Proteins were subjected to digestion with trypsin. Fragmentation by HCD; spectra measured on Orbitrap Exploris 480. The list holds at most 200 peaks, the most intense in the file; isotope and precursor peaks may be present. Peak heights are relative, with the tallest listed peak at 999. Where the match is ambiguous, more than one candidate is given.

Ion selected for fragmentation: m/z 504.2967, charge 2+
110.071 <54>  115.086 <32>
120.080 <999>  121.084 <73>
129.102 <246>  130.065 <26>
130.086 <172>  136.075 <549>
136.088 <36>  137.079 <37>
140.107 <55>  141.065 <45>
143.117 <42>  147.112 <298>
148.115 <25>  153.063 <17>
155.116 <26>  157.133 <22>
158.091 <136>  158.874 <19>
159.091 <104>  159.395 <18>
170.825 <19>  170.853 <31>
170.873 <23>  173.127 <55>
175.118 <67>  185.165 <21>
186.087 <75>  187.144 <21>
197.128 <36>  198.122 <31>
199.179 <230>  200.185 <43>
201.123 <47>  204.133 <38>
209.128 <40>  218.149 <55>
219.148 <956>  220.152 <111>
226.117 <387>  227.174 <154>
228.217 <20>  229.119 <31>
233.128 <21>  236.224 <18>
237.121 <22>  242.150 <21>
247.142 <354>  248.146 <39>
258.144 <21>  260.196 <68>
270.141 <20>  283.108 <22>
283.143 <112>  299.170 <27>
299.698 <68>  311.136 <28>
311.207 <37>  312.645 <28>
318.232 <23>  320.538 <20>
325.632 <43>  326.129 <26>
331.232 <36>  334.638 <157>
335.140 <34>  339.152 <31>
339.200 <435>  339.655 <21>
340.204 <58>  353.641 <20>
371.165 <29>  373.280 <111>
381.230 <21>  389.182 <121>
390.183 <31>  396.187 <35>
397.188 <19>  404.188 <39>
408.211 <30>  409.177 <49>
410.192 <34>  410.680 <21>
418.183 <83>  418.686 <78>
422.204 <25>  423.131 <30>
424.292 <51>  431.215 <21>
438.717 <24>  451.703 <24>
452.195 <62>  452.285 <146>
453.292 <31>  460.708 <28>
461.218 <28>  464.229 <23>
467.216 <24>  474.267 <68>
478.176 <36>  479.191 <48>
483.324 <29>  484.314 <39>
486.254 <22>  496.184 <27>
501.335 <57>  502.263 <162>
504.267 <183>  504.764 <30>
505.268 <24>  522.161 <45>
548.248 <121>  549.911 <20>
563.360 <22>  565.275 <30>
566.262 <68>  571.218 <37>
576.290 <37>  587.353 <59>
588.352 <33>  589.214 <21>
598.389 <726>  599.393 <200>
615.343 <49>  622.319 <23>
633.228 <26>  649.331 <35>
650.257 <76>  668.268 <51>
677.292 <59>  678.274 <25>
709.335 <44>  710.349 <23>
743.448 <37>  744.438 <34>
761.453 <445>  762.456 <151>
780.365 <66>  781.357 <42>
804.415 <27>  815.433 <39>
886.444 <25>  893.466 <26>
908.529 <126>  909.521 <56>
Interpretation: VFYPQIIK
Match confidence: 99%
Precursor mass error: -6.3 ppm; Explained intensity: 65%
Assignments: 147.112 = y1 | 260.196 = y2 | 373.280 = y3 | 501.335 = y4 | 598.389 = y5 | 299.698 = y5++ | 761.453 = y6 | 381.230 = y6++ | 908.529 = y7 | 247.142 = b2 | 129.102 = y1-H2O | 130.086 = y1-NH3 | 483.324 = y4-H2O | 484.314 = y4-NH3 | 219.148 = a2 | 198.122 = int PQ-CO | 199.179 = int II-CO | 226.117 = int PQ | 227.174 = int II | 242.150 = int QI | 283.143 = int FY-CO | 311.136 = int FY | 339.200 = int PQI | 389.182 = int YPQ | 452.285 = int PQII | 502.263 = int YPQI | 120.080 = immonium F | 136.075 = immonium Y | 121.084 = immonium F 13C | 137.079 = immonium Y 13C | 148.115 = y1 13C | 200.185 = int II-CO 13C | 220.152 = a2 13C | 248.146 = b2 13C | 340.204 = int PQI 13C | 390.183 = int YPQ 13C | 453.292 = int PQII 13C | 599.393 = y5 13C | 762.456 = y6 13C